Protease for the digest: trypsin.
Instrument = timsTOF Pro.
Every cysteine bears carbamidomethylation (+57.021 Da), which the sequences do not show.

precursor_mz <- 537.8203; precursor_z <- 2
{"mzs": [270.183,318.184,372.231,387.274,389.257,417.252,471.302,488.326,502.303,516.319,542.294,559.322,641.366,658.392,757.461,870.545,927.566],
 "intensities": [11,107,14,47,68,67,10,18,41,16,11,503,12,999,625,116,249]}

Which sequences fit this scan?
FGLVVGDIVR
Certainty: 99%

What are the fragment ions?
658.392 -> y6, 757.461 -> y7, 559.322 -> y5, 927.566 -> y9, 870.545 -> y8, 318.184 -> b3, 389.257 -> a4, 417.252 -> b4, 387.274 -> y3, 502.303 -> y4, 488.326 -> a5, 516.319 -> b5, 641.366 -> y6-NH3, 542.294 -> y5-NH3, 270.183 -> GLV internal